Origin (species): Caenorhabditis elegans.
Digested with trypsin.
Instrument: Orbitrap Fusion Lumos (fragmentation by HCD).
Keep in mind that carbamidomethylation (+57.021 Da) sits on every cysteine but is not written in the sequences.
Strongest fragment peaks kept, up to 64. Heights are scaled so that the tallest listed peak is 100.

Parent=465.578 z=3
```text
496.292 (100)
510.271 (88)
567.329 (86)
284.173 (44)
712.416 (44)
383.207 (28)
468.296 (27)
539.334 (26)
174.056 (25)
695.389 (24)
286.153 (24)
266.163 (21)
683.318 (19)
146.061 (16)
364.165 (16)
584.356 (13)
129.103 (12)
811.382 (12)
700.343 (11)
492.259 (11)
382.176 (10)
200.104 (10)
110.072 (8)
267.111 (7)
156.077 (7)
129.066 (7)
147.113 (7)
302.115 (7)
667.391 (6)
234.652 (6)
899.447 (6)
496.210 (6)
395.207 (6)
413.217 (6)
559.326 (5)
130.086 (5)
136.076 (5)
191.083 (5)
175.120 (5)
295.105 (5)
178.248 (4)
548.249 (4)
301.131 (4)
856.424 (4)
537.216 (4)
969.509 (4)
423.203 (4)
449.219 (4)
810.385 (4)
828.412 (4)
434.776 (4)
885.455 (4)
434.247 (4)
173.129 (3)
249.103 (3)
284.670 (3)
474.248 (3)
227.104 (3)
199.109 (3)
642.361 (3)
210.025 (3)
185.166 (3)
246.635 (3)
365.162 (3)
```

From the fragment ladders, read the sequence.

The neutral mass calculated from the precursor m/z 465.578 and charge 3+ is 1393.712 Da.

y series, C-terminal end first, starting from the mass of water plus a proton (19.018):
y1 147.113: +128.095 = K
y2 284.173: +137.060 = H
y3 413.217: +129.044 = E
y4 510.271: +97.054 = P
y5 700.343: +190.072 = W(+3.99)
y6 828.412: +128.069 = Q
y7 899.447: +71.035 = A
Spacing between the final y ion and MH+: 495.27 = a gap (residues unknown)

From the N-terminus, the b series, with one proton (1.007) as its origin:
b2 286.153: +285.146 = a gap (could be E + R, or V + W, in either order)
b3 383.207: +97.054 = P
b4 496.292: +113.085 = L/I
b5 567.329: +71.037 = A
b6 695.389: +128.060 = Q

That gives <gap 285.146>PLAQW(kyn)PEHK; these steps do not settle the rest. Any L could be I.

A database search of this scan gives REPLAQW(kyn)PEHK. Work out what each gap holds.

- RE: calculated 285.144, observed 285.146
The peptide's calculated mass is 1393.710 Da.

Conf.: probable, 90%
Assigned peaks: [(110.072, "immonium H"), (129.103, "y1-H2O"), (130.086, "y1-NH3"), (147.113, "y1"), (199.109, "internal-EP-CO"), (200.104, "internal-AQ"), (227.104, "internal-EP"), (246.635, "y4-H2O^2+"), (266.163, "y2-H2O"), (267.111, "internal-EH"), (284.173, "y2"), (286.153, "b2"), (364.165, "internal-PEH"), (383.207, "b3"), (395.207, "y3-H2O"), (413.217, "y3"), (468.296, "a4"), (492.259, "y4-H2O"), (496.292, "b4"), (510.271, "y4"), (539.334, "a5"), (567.329, "b5"), (667.391, "a6"), (683.318, "y5-NH3"), (695.389, "b6"), (700.343, "y5"), (811.382, "y6-NH3"), (828.412, "y6"), (899.447, "y7")]